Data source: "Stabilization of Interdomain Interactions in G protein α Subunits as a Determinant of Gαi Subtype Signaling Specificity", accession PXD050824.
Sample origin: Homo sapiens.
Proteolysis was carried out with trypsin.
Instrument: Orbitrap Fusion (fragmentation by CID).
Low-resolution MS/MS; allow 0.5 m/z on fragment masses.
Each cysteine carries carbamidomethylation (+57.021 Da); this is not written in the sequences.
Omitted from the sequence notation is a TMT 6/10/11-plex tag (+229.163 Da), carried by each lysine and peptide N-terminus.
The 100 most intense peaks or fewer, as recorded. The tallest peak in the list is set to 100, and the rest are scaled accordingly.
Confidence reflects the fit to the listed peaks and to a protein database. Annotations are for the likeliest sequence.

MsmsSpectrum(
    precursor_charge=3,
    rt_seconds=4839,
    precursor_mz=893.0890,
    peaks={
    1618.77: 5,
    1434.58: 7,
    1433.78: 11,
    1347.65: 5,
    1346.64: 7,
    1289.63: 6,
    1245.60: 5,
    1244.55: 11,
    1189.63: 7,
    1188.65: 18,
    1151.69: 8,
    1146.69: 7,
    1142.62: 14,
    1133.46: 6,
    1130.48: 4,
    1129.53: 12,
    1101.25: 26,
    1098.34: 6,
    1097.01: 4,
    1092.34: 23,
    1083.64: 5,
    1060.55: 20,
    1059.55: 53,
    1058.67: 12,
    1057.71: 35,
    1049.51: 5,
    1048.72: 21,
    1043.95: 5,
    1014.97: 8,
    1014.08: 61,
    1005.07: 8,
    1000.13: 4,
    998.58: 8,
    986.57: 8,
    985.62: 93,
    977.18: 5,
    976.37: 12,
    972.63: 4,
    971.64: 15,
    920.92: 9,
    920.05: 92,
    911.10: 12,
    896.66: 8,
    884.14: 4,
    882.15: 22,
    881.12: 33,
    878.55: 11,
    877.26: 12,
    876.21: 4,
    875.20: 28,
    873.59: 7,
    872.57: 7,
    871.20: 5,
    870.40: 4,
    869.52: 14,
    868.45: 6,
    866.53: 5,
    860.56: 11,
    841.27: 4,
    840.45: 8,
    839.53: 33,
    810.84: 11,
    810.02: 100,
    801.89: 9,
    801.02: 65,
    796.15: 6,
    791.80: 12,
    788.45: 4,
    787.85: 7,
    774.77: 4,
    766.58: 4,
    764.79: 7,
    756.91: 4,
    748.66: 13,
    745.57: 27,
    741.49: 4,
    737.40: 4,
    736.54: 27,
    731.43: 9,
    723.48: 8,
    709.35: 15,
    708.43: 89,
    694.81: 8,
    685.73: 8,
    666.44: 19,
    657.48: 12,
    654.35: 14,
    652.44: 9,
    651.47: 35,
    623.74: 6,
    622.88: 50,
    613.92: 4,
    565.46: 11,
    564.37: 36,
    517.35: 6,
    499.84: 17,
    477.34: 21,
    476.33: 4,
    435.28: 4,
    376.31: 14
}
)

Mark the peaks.
y1 +K = 376.31 | y2 +T = 477.34 | y3 +S = 564.37 | y4 +S = 651.47 | y5 +G = 708.43 | y6 +M = 839.53 | y8 +YG = 1059.55 | y9 +E = 1188.65 | y10 +T = 1289.63 | y11 +G = 1346.64 | y12 +S = 1433.78 | b3 +VST = 517.35 | b4 +H = 654.35 | b5 +S = 741.49 | b6 +Q = 869.52 | b6^2 = 435.28 | b7 +E = 998.58 | b7^2 = 499.84 | b8 +M = 1129.53 | b9 +D = 1244.55 | b9^2 = 622.88 | b10^2 +S = 666.44 | b11^2 +G = 694.81 | b12^2 +T = 745.57 | b13 +E = 1618.77 | b13^2 = 810.02 | b15^2 +YG = 920.05 | b16^2 +M = 985.62 | b17^2 +G = 1014.08 | b18^2 +S = 1057.71 | b19^2 +S = 1101.25 | b20^2 +T = 1151.69 | y7-18 = 878.55 | b5-18 = 723.48 | b10-18^2 = 657.48 | b12-18^2 = 736.54 | b13-18^2 = 801.02 | b15-18^2 = 911.10 | b16-18^2 = 976.37 | b20-18^2 = 1142.62 | y4 iso1 = 652.44 | y5 iso1 = 709.35 | b6 iso1 = 870.40 | y8 iso1 = 1060.55 | b8 iso1 = 1130.48 | y9 iso1 = 1189.63 | b9 iso1 = 1245.60 | y11 iso1 = 1347.65

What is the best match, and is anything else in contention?
VSTHSQEMDSGTEYGMGSSTK
Match confidence: secure, 99%
Alternative assignments: none close

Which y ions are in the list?
y1, y2, y3, y4, y5, y6, y8, y9, y10, y11 and y12.